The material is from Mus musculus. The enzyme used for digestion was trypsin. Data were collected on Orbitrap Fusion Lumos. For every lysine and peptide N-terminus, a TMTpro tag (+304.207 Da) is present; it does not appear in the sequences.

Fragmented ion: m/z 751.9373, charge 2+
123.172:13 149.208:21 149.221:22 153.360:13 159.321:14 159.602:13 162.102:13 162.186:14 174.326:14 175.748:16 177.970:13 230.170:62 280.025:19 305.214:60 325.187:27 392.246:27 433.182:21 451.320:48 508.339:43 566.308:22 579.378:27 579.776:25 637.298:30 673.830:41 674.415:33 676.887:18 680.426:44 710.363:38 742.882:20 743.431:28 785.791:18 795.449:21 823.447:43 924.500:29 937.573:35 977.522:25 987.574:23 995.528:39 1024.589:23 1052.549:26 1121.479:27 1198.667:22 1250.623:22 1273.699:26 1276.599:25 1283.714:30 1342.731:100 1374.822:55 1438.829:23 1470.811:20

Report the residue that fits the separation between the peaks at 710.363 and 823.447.
The spacing comes out at 113.084. That corresponds to leucine or isoleucine (L/I), residue mass 113.084.

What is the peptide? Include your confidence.
#1 SSSSGLTAGK, 0.99

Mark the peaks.
cleaved tag (305.214), y1 (451.320), y4 (680.426), b6 (823.447), y2 (508.339), b8 (995.528), b5 (710.363), y7 (937.573), b7 (924.500), p-NH3 2+ (743.431), b1 (392.246), y3 (579.378), b9 (1052.549), b8-H2O (977.522), y8 (1024.589), b3 (566.308), a6 (795.449)